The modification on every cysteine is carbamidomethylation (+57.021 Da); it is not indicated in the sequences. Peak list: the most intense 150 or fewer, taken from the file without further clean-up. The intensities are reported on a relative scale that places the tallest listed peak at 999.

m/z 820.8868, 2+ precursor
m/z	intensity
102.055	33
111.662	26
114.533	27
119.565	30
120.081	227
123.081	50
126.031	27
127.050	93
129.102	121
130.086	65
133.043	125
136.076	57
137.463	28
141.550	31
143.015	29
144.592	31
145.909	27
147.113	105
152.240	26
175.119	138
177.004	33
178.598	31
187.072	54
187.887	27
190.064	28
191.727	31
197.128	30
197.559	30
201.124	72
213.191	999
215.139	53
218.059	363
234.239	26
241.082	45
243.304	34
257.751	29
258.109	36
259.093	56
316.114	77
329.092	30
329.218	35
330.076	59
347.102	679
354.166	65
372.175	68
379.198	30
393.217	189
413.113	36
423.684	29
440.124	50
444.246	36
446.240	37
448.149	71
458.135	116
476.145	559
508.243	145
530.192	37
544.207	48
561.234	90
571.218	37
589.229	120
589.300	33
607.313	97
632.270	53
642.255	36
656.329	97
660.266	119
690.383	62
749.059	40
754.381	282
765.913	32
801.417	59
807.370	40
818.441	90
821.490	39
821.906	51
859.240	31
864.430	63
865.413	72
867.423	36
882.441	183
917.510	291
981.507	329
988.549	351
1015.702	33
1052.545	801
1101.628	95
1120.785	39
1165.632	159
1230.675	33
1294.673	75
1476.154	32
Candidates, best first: {"CGEEIAVQFVDM[+15.9949]VK": "99%"}
Mods: oxidation on M12
Molecular formula: C70H113N17O24S2
Monoisotopic mass: 1639.7586 Da
Mass error: +0.3 ppm
Matched intensity: 70%
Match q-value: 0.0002
Protein: D-3-phosphoglycerate dehydrogenase (PHGDH, O43175)
Location: 295-308
Taxon: Homo sapiens
Observed mass: 1639.759 Da
Assigned peaks: 147.113 (y1) | 393.217 (y3) | 508.243 (y4) | 607.313 (y5) | 754.381 (y6) | 882.441 (y7) | 981.507 (y8) | 1052.545 (y9) | 1165.632 (y10) | 1294.673 (y11) | 218.059 (b2) | 347.102 (b3) | 476.145 (b4) | 589.229 (b5) | 660.266 (b6) | 129.102 (y1-H2O) | 130.086 (y1-NH3) | 329.218 (y3-CH4SO) | 444.246 (y4-CH4SO) | 589.300 (y5-H2O) | 690.383 (y6-CH4SO) | 818.441 (y7-CH4SO) | 864.430 (y7-H2O) | 865.413 (y7-NH3) | 917.510 (y8-CH4SO) | 988.549 (y9-CH4SO) | 1101.628 (y10-CH4SO) | 1230.675 (y11-CH4SO) | 329.092 (b3-H2O) | 458.135 (b4-H2O) | 571.218 (b5-H2O) | 642.255 (b6-H2O) | 133.043 (a1) | 190.064 (a2) | 448.149 (a4) | 561.234 (a5) | 632.270 (a6) | 187.072 (internal GE) | 241.082 (internal EE-H2O) | 259.093 (internal EE) | 316.114 (internal GEE) | 354.166 (internal EEI-H2O) | 372.175 (internal EEI) | 446.240 (internal AVQF) | 102.055 (imm. E) | 120.081 (imm. F)

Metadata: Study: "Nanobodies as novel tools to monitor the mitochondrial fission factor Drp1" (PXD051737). Sample: Homo sapiens. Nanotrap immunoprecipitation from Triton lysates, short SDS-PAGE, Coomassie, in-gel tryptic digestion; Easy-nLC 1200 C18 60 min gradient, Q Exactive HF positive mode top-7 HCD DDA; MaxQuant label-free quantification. Sample details: strain: HEK293; material: cell lysate pull-down (bound fraction); extract: nanotrap immunoprecipitation. Proteolytic enzyme: trypsin. Acquired on Q Exactive HF. Where isotope peaks gave a fragment's charge, it was converted to its singly charged m/z.